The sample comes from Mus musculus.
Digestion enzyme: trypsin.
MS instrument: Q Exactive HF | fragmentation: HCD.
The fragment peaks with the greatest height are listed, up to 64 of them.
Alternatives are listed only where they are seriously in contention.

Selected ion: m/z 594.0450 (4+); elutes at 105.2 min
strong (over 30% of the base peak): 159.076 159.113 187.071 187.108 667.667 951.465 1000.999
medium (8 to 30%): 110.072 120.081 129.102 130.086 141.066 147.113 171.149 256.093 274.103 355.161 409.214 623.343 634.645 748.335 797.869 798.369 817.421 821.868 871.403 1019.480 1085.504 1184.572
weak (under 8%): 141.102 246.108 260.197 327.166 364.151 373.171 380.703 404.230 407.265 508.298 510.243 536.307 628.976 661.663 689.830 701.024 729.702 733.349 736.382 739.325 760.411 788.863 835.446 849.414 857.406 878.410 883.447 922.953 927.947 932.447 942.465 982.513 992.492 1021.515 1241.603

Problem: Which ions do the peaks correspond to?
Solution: [(110.072, "immonium H"), (120.081, "immonium F"), (129.102, "y1-H2O"), (130.086, "y1-NH3"), (147.113, "y1"), (159.076, "a2"), (159.113, "int. SV-CO"), (187.071, "b2"), (187.108, "int. SV"), (246.108, "a3"), (256.093, "b3-H2O"), (260.197, "y2"), (274.103, "b3"), (355.161, "b4-H2O"), (364.151, "int. SEF"), (373.171, "b4"), (380.703, "y6++"), (407.265, "y3"), (409.214, "y7++"), (510.243, "y9++"), (536.307, "y4"), (623.343, "y5"), (634.645, "y16+++"), (667.667, "y17+++"), (729.702, "y19+++"), (817.421, "y7"), (849.414, "y14++"), (922.953, "y15++"), (932.447, "y8"), (942.465, "y16-H2O++"), (951.465, "y16++"), (992.492, "y17-NH3++"), (1000.999, "y17++"), (1019.480, "y9")]

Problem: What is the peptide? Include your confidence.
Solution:
* DASVVGFFRDLFSDGHSEFLK | almost certain

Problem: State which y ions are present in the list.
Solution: y1, y2, y3, y4, y5, y6, y7, y8, y9, y14, y15, y16, y17 and y19.

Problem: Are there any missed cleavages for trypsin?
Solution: Missed after R9; count 1.

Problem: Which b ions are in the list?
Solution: b2, b3 and b4.